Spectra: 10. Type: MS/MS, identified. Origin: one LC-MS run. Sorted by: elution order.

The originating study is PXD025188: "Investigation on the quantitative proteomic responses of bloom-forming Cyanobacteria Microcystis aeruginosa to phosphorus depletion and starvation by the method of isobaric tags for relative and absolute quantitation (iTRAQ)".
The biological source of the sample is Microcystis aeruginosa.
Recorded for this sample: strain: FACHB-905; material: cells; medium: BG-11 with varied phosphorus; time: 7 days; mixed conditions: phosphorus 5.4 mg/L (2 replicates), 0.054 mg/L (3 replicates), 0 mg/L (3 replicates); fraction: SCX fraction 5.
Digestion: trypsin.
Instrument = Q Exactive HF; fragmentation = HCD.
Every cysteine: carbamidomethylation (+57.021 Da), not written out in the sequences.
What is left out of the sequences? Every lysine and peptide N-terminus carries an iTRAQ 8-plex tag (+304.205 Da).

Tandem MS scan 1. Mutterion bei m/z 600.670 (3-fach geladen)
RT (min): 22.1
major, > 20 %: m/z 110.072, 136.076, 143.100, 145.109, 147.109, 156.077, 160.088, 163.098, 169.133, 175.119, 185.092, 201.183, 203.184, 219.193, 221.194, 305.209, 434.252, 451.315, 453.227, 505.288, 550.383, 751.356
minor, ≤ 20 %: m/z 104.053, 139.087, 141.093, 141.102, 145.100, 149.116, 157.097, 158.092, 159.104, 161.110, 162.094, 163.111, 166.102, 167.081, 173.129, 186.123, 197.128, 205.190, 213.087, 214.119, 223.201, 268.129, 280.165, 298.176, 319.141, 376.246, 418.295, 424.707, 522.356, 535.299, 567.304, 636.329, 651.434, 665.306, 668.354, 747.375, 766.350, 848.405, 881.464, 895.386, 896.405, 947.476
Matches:
  EAMDPVTTTVK (near certain, 99%)
Modified residues: only the fixed ones
Matched intensity: 30%
Backbone bonds with an ion: 9 of 10
Observed mass: 1798.988 Da
Residues the ladder does not order: none
Annotated peaks: [(751.356, "b4"), (451.315, "y1"), (434.252, "b1"), (505.288, "b2"), (550.383, "y2"), (305.209, "cleaved tag"), (636.329, "b3"), (104.053, "immonium M"), (280.165, "int(PVT-H2O)"), (651.434, "y3"), (947.476, "b6"), (848.405, "b5"), (298.176, "int(PVT)")]

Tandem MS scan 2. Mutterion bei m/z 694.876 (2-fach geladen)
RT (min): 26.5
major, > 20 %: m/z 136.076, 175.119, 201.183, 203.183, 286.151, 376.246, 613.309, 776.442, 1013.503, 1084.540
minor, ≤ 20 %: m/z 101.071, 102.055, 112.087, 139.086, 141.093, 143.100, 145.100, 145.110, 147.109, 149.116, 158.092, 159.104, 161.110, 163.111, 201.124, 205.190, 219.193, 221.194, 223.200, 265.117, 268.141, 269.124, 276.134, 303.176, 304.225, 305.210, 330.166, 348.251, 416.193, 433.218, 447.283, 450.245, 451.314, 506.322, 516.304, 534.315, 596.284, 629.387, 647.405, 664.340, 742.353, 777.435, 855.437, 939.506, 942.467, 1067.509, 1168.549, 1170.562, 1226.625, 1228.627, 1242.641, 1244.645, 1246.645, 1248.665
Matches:
  AASIEYFQR (near certain, 99%)
Modified residues: only the fixed ones
Matched intensity: 51%
Backbone bonds with an ion: 8 of 8
Observed mass: 1387.737 Da
Residues the ladder does not order: none
Annotated peaks: [(175.119, "y1"), (376.246, "b1"), (613.309, "y4"), (1013.503, "y8"), (776.442, "b5"), (286.151, "y2-NH3"), (136.076, "immonium Y"), (942.467, "y7"), (447.283, "b2"), (534.315, "b3"), (742.353, "y5"), (305.210, "cleaved tag"), (276.134, "int(FQ)"), (433.218, "y3-NH3"), (158.092, "y1-NH3"), (939.506, "b6"), (303.176, "y2"), (855.437, "y6"), (516.304, "b3-H2O"), (647.405, "b4"), (101.071, "immonium Q"), (450.245, "y3"), (112.087, "immonium R-NH3"), (348.251, "a1"), (596.284, "y4-NH3"), (629.387, "b4-H2O"), (102.055, "immonium E"), (506.322, "a3"), (330.166, "int(SIE)"), (201.124, "int(SI)")]

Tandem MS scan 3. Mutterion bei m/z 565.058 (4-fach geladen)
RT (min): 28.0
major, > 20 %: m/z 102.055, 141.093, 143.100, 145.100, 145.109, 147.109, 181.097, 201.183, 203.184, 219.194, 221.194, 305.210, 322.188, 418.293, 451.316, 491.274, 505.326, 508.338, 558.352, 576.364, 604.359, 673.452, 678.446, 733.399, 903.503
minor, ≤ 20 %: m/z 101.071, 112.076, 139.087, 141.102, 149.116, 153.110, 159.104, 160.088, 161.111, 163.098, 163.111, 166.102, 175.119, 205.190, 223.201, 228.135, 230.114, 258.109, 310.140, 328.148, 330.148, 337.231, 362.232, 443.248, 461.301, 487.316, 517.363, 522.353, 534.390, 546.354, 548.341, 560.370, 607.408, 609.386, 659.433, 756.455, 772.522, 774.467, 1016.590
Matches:
  GELESTATQEASAAVGK (near certain, 99%)
Modified residues: only the fixed ones
Matched intensity: 35%
Backbone bonds with an ion: 8 of 16
Observed mass: 2256.203 Da
Residues the ladder does not order: S5-A13
Annotated peaks: [(508.338, "y2"), (451.316, "y1"), (576.364, "a3"), (491.274, "b2"), (102.055, "immonium E"), (305.210, "cleaved tag"), (678.446, "y4"), (604.359, "b3"), (733.399, "b4"), (230.114, "int(ASA)"), (607.408, "y3"), (101.071, "immonium Q"), (362.232, "b1"), (228.135, "int(AVG)")]

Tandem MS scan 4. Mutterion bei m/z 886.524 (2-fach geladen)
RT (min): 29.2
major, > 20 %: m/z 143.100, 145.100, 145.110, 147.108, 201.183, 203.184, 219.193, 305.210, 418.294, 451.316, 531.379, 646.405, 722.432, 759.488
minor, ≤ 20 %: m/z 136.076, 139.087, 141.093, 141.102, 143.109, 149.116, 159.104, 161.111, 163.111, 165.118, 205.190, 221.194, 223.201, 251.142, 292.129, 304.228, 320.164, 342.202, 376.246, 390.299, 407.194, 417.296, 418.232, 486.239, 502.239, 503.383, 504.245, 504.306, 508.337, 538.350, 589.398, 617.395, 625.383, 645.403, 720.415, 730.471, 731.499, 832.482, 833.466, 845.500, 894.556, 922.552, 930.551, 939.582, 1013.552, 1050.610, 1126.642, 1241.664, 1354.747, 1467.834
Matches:
  IIDIYQPSSK (near certain, 99%)
Modified residues: only the fixed ones
Matched intensity: 48%
Backbone bonds with an ion: 9 of 9
Observed mass: 1771.033 Da
Residues the ladder does not order: none
Annotated peaks: [(418.294, "b1"), (646.405, "b3"), (722.432, "y4"), (305.210, "cleaved tag"), (759.488, "b4"), (451.316, "y1"), (531.379, "b2"), (390.299, "a1"), (922.552, "b5"), (1050.610, "b6"), (538.350, "y2"), (833.466, "y5-NH3"), (136.076, "immonium Y"), (1013.552, "y6"), (1354.747, "y9"), (292.129, "int(YQ)"), (1126.642, "y7"), (832.482, "y5-H2O"), (342.202, "int(IDI)"), (1241.664, "y8"), (625.383, "y3"), (894.556, "a5"), (731.499, "a4"), (503.383, "a2")]

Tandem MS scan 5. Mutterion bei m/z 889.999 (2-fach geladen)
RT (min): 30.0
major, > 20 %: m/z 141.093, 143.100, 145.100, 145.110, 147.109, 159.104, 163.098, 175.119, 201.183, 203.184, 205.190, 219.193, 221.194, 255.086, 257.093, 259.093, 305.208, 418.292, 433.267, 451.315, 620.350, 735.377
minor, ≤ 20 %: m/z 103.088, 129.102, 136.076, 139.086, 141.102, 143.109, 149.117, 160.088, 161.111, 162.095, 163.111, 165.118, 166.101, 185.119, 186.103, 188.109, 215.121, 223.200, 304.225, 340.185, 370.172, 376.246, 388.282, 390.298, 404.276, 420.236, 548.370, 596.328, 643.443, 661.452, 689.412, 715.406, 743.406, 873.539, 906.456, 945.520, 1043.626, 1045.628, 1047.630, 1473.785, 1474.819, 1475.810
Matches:
  QYFYPDLPK (very likely, 90%)
Modified residues: only the fixed ones
Matched intensity: 13%
Backbone bonds with an ion: 7 of 8
Observed mass: 1777.983 Da
Residues the ladder does not order: P5-D6
Annotated peaks: [(305.208, "cleaved tag"), (451.315, "y1"), (433.267, "b1"), (548.370, "y2"), (136.076, "immonium Y"), (743.406, "b3"), (661.452, "y3"), (643.443, "y3-H2O"), (596.328, "b2"), (906.456, "b4"), (873.539, "y5"), (715.406, "a3")]

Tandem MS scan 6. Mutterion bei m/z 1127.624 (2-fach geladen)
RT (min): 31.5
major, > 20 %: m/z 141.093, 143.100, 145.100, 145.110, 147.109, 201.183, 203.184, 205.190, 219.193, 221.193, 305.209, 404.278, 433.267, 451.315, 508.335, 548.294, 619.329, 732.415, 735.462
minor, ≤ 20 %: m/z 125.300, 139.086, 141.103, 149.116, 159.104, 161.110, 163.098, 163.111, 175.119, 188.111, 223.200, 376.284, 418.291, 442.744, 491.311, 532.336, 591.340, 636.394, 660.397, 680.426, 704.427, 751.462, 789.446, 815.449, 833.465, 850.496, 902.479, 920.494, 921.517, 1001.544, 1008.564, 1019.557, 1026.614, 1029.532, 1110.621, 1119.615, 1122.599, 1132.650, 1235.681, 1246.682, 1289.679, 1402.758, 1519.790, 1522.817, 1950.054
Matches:
  QDAITSVINSADVQGK (near certain, 99%)
Modified residues: only the fixed ones
Matched intensity: 43%
Backbone bonds with an ion: 15 of 15
Observed mass: 2253.233 Da
Residues the ladder does not order: none
Annotated peaks: [(548.294, "b2"), (619.329, "b3"), (433.267, "b1"), (451.315, "y1"), (305.209, "cleaved tag"), (732.415, "b4"), (508.335, "y2"), (735.462, "y4"), (1001.544, "b7-H2O"), (902.479, "b6-H2O"), (636.394, "y3"), (1132.650, "b8"), (833.465, "b5"), (920.494, "b6"), (1235.681, "y9"), (815.449, "b5-H2O"), (1019.557, "b7"), (1122.599, "y8"), (1519.790, "b12"), (850.496, "y5"), (1008.564, "y7"), (1246.682, "b9"), (1522.817, "y12"), (591.340, "a3"), (921.517, "y6"), (491.311, "y2-NH3")]

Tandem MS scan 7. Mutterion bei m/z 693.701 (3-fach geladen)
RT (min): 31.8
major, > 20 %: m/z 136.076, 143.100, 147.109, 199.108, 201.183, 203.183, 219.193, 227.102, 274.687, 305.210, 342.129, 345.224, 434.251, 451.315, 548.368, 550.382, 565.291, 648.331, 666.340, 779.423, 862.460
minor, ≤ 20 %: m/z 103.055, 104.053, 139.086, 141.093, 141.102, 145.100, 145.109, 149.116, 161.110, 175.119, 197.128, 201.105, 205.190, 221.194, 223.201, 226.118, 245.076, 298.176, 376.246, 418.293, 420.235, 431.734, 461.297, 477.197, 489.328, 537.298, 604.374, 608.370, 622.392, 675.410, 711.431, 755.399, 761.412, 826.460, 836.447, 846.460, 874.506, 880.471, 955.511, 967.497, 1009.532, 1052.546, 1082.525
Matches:
  EMTLTFPEDYPK (near certain, 99%)
Modified residues: only the fixed ones
Matched intensity: 54%
Backbone bonds with an ion: 10 of 11
Observed mass: 2078.081 Da
Residues the ladder does not order: P7-E8
Annotated peaks: [(548.368, "y2"), (451.315, "y1"), (342.129, "int(PED)"), (862.460, "b5-H2O"), (434.251, "b1"), (136.076, "immonium Y"), (666.340, "b3"), (274.687, "y2^2+"), (227.102, "int(PE)"), (565.291, "b2"), (779.423, "b4"), (199.108, "int(PE-CO)"), (648.331, "b3-H2O"), (305.210, "cleaved tag"), (880.471, "b5"), (711.431, "y3"), (761.412, "b4-H2O"), (1009.532, "b6-H2O"), (104.053, "immonium M"), (826.460, "y4"), (1052.546, "y6"), (537.298, "a2"), (245.076, "int(ED)")]

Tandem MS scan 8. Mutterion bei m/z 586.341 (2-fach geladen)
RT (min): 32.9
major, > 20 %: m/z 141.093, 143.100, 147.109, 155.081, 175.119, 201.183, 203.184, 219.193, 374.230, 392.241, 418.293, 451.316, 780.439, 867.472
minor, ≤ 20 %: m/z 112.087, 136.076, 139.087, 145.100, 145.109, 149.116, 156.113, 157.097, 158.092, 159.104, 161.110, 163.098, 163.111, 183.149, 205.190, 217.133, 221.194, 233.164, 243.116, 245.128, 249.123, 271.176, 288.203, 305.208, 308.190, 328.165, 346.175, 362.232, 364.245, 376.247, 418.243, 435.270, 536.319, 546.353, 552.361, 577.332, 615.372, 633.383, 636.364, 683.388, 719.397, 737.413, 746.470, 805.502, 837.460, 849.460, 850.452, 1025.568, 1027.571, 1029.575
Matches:
  SPFTFLR (near certain, 99%)
Modified residues: only the fixed ones
Matched intensity: 33%
Backbone bonds with an ion: 6 of 6
Observed mass: 1170.667 Da
Residues the ladder does not order: none
Annotated peaks: [(175.119, "y1"), (780.439, "y6"), (392.241, "b1"), (271.176, "y2-NH3"), (158.092, "y1-NH3"), (346.175, "int(PFT)"), (328.165, "int(PFT-H2O)"), (683.388, "y5"), (719.397, "b4-H2O"), (536.319, "y4"), (577.332, "prec-H2O^2+"), (288.203, "y2"), (636.364, "b3"), (737.413, "b4"), (435.270, "y3"), (112.087, "immonium R-NH3"), (418.243, "y3-NH3"), (364.245, "a1")]

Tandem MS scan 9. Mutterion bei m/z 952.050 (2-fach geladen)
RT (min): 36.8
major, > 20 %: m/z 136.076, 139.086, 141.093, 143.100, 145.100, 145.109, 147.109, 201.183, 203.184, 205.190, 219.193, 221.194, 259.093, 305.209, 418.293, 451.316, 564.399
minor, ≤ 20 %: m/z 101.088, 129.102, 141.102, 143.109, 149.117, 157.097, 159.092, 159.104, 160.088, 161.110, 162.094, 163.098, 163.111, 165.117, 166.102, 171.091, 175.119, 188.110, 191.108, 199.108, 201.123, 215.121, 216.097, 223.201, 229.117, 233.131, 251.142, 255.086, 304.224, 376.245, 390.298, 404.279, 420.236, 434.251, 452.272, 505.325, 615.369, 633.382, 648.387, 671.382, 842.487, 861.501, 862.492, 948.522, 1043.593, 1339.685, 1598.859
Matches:
  ISQIDSLYDLK (near certain, 99%)
Modified residues: only the fixed ones
Matched intensity: 24%
Backbone bonds with an ion: 8 of 10
Observed mass: 1902.085 Da
Residues the ladder does not order: I4-D5, Y8-D9
Annotated peaks: [(451.316, "y1"), (418.293, "b1"), (305.209, "cleaved tag"), (136.076, "immonium Y"), (564.399, "y2"), (861.501, "b5"), (633.382, "b3"), (390.298, "a1"), (505.325, "b2"), (1339.685, "b9"), (842.487, "y4"), (948.522, "b6"), (1043.593, "b7-H2O"), (615.369, "b3-H2O")]

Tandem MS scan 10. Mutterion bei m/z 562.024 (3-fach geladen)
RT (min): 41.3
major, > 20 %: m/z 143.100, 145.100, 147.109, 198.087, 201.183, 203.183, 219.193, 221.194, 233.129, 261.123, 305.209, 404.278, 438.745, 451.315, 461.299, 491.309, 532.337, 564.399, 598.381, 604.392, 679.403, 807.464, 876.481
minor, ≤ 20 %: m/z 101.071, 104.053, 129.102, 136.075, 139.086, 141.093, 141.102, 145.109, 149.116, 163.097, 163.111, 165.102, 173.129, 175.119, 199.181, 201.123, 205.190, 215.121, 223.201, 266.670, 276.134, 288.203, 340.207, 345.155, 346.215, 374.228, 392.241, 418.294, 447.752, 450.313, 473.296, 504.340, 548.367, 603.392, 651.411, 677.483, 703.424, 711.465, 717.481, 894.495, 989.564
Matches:
  VGAFQSLLLK (near certain, 99%)
Modified residues: only the fixed ones
Matched intensity: 41%
Backbone bonds with an ion: 9 of 9
Observed mass: 1683.050 Da
Residues the ladder does not order: none
Annotated peaks: [(451.315, "y1"), (532.337, "b3"), (564.399, "y2"), (404.278, "b1"), (876.481, "b6-H2O"), (679.403, "b4"), (461.299, "b2"), (305.209, "cleaved tag"), (807.464, "b5"), (677.483, "y3"), (894.495, "b6"), (101.071, "immonium Q"), (504.340, "a3"), (276.134, "int(GAF)"), (651.411, "a4"), (989.564, "b7-H2O")]